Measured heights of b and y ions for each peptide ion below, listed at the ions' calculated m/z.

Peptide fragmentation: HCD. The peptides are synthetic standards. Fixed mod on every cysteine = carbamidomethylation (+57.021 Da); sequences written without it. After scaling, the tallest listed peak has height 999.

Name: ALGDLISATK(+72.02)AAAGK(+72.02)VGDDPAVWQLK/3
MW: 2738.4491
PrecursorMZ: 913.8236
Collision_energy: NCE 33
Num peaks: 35
147.113 91 y1
185.128 84 b2
242.150 50 b3
260.197 154 y2
357.177 220 b4
388.255 194 y3
421.250 71 y7^2+
470.261 225 b5
478.764 8 y8^2+
521.793 14 b10^2+
557.311 71 b11^2+
574.335 708 y4
583.345 110 b6
614.322 20 y11^2+
670.377 52 b7
673.403 133 y5
741.414 73 b8
744.440 57 y6
806.451 17 b16^2+
841.493 839 y7
956.520 180 y8
1042.578 75 b10
1071.547 170 y9
1113.615 125 b11
1128.568 999 y10
1184.652 112 b12
1227.637 427 y11
1255.689 86 b13
1312.711 80 b14
1427.753 39 y12
1484.774 112 y13
1512.827 25 b15
1555.812 44 y14
1626.849 23 y15
1697.886 12 y16

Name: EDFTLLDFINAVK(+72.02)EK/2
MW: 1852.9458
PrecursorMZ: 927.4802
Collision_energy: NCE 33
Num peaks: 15
147.113 392 y1
245.077 613 b2
276.155 186 y2
392.145 212 b3
476.271 999 y3
493.193 126 b4
575.340 332 y4
606.277 68 b5
646.377 233 y5
760.420 461 y6
873.504 220 y7
1020.572 368 y8
1135.599 554 y9
1248.683 435 y10
1361.767 138 y11

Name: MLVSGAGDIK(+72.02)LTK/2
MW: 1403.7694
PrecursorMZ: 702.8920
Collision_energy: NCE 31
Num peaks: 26
147.113 60 y1
245.132 999 b2
248.160 80 y2
344.200 158 b3
361.245 91 y3
395.239 5 y6^2+
431.232 39 b4
459.269 25 y8^2+
487.779 16 y9^2+
488.254 25 b5
531.295 17 y10^2+
559.291 21 b6
561.361 156 y4
580.830 10 y11^2+
616.312 7 b7
674.445 105 y5
731.339 7 b8
789.472 46 y6
844.423 3 b9
846.493 214 y7
917.530 100 y8
974.552 300 y9
1061.584 613 y10
1157.623 1 b11
1160.652 254 y11
1273.736 18 y12

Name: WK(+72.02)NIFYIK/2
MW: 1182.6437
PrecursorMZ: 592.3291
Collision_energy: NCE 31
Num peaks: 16
147.113 999 y1
260.197 497 y2
381.203 8 b5^2+
387.203 197 b2
399.231 14 y6^2+
423.260 303 y3
462.734 4 b6^2+
499.289 21 y7^2+
501.246 96 b3
570.329 300 y4
614.330 81 b4
683.413 141 y5
761.398 88 b5
797.456 657 y6
924.461 37 b6
997.572 399 y7

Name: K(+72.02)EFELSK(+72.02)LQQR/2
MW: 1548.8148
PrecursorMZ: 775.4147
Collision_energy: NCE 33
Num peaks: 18
175.119 282 y1
303.178 199 y2
330.166 565 b2
360.184 12 b5^2+
431.236 223 y3
477.234 323 b3
544.320 271 y4
606.277 108 b4
675.357 17 y10^2+
719.361 65 b5
744.436 210 y5
806.393 22 b6
831.468 736 y6
944.552 558 y7
1006.509 14 b7
1073.595 458 y8
1220.663 999 y9
1349.706 244 y10

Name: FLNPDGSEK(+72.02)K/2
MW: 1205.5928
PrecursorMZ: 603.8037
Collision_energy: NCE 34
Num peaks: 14
147.113 85 y1
261.160 403 b2
347.229 218 y2
375.203 92 b3
416.706 228 y7^2+
473.727 39 y8^2+
476.271 59 y3
563.304 46 y4
587.282 11 b5
620.325 313 y5
735.352 168 y6
832.405 999 y7
946.448 410 y8
1059.532 35 y9

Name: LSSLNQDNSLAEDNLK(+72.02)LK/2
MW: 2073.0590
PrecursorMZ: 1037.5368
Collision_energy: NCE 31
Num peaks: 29
147.113 337 y1
201.123 101 b2
260.197 526 y2
288.155 194 b3
460.313 478 y3
515.282 331 b5
558.319 57 y9^2+
573.397 75 y4
643.341 152 b6
658.856 64 y11^2+
687.440 384 y5
716.370 32 y12^2+
758.368 41 b7
780.399 37 y13^2+
802.467 303 y6
907.942 65 b16^2+
931.509 424 y7
959.443 157 b9
964.484 20 b17^2+
1002.547 999 y8
1115.631 298 y9
1143.564 45 b11
1202.663 210 y10
1272.607 80 b12
1316.706 184 y11
1431.733 332 y12
1559.791 183 y13
1614.761 25 b15
1673.834 66 y14

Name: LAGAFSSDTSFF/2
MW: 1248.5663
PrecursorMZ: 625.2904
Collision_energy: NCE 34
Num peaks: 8
166.086 999 y1
185.128 184 b2
242.150 202 b3
313.155 358 y2
313.187 118 b4
460.255 111 b5
749.346 93 b8
850.394 38 b9

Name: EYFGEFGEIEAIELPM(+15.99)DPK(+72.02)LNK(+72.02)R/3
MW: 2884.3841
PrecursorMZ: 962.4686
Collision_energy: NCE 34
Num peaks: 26
175.119 138 y1
293.113 83 b2
375.235 59 y2
440.182 24 b3
450.269 94 y6^2+
489.278 131 y3
497.203 27 b4
507.783 15 y7^2+
581.300 11 y8^2+
602.362 102 y4
626.246 49 b5
629.827 276 y9^2+
686.369 17 y10^2+
773.314 29 b6
802.478 37 y5
830.336 29 b7
899.531 999 y6
959.378 100 b8
1014.558 187 y7
1072.462 65 b9
1161.593 54 y8
1201.505 37 b10
1258.646 338 y9
1272.542 78 b11
1371.730 45 y10
1500.773 29 y11

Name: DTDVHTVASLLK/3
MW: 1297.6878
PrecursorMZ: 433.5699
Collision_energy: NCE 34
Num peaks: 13
147.113 999 y1
187.144 143 y3^2+
217.082 327 b2
260.197 562 y2
332.109 50 b3
373.281 133 y3
434.766 515 y8^2+
460.313 350 y4
484.300 65 y9^2+
531.350 459 y5
541.814 109 y10^2+
630.419 304 y6
731.466 594 y7

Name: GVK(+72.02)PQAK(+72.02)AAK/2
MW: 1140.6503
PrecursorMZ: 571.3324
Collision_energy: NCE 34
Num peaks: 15
147.113 30 y1
157.097 61 b2
218.150 18 y2
289.187 29 y3
344.703 2 y6^2+
357.213 173 b3
393.229 89 y7^2+
489.303 61 y4
493.287 131 y8^2+
498.280 22 b9^2+
560.340 107 y5
653.362 4 b6
688.399 60 y6
785.452 999 y7
985.568 86 y8

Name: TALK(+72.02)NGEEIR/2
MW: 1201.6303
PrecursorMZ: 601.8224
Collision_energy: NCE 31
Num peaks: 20
173.092 717 b2
175.119 508 y1
286.176 119 b3
288.203 716 y2
329.182 14 b6^2+
359.180 35 y6^2+
417.246 138 y3
459.238 140 y7^2+
486.292 60 b4
515.780 137 y8^2+
546.288 86 y4
551.299 63 y9^2+
600.335 8 b5
603.310 991 y5
717.353 999 y6
915.442 10 b8
917.469 640 y7
1028.526 3 b9
1030.553 345 y8
1101.590 5 y9

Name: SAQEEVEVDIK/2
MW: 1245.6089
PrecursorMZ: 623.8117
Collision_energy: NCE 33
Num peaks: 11
147.113 855 y1
159.076 601 b2
260.197 961 y2
287.135 224 b3
375.224 594 y3
474.292 558 y4
603.335 829 y5
702.403 780 y6
831.446 825 y7
960.488 999 y8
1088.547 266 y9

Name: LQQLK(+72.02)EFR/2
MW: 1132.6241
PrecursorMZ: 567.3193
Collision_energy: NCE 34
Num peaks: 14
175.119 143 y1
242.150 299 b2
322.187 220 y2
326.177 25 y4^2+
370.208 86 b3
382.719 17 y5^2+
451.230 214 y3
483.293 13 b4
510.777 9 y7^2+
651.346 300 y4
683.409 10 b5
764.430 394 y5
892.489 999 y6
1020.547 80 y7